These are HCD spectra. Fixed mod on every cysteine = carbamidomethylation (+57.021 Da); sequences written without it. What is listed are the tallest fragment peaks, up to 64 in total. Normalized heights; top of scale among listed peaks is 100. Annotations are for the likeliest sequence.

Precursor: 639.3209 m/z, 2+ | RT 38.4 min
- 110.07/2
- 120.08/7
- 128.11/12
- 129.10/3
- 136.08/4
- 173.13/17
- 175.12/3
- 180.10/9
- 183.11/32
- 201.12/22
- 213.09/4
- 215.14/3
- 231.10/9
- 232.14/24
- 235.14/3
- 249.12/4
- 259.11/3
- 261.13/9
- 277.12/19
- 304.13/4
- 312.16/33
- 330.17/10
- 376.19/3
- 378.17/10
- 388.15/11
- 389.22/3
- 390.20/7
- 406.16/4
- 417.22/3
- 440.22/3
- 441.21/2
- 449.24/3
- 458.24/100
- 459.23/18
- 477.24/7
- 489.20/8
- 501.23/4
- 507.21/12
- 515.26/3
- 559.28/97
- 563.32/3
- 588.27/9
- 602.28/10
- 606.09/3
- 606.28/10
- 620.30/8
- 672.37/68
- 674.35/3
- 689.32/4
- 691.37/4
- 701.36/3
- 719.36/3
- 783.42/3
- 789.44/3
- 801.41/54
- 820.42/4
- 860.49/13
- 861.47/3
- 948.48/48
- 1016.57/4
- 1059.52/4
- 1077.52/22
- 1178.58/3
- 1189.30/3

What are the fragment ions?
mz,ion
458.24,y4+
559.28,y5+
672.37,y6+
801.41,y7+
948.48,y8+
312.16,b3-H2O+
183.11,b2-H2O+
232.14,y2+
201.12,b2+
1077.52,y9+
277.12,int EF
173.13,a2+
507.21,int TEFE
388.15,int EFE-H2O
606.28,b5+
378.17,int TEF
330.17,b3+
588.27,b5-H2O+
231.10,int TE
477.24,b4+
390.20,int FEI
120.08,imm F
249.12,int EF-CO
213.09,int TE-H2O
820.42,b7+
691.37,a6+
1059.52,y9-H2O+
406.16,int EFE
449.24,a4+
719.36,b6+
175.12,y1+
1178.58,y10+
259.11,int EF-H2O
215.14,int IT
440.22,y4-H2O+
441.21,y4-NH3+

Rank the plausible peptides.
VTEFEITPEGR
Estimated confidence: 99%

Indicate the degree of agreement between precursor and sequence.
By calculation the m/z is 639.3222, which means an error of -2.1 ppm.